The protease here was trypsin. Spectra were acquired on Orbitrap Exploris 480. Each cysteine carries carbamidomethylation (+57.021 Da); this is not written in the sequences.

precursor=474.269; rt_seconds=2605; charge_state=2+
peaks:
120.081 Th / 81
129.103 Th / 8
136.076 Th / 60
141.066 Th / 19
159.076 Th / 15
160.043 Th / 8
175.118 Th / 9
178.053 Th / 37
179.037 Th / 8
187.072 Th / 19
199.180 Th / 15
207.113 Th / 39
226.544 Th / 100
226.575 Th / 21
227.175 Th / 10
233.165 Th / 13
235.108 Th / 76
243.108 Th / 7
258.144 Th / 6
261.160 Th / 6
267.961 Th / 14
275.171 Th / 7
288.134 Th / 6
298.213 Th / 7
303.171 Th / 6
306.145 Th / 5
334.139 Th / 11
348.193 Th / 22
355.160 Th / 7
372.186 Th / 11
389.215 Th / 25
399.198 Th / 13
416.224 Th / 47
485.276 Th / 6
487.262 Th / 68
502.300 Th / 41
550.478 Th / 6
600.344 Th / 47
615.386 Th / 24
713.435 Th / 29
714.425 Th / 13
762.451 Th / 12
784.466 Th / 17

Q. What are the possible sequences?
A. YALLAPSGR, 99%

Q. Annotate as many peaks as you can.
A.
235.108 → b2
487.262 → y5
136.076 → immonium Y
600.344 → y6
416.224 → y4
207.113 → a2
713.435 → y7
348.193 → b3
784.466 → y8
199.180 → int. LL-CO
399.198 → y4-NH3
227.175 → int. LL
175.118 → y1
298.213 → int. ALL

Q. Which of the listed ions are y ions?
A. y1, y4, y5, y6, y7 and y8.

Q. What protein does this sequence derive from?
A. Nitroreductase (JM64_03440, A0A172T2D6, Fervidobacterium pennivorans), residues 32 to 40 (not unique: other genes encoding it, 4).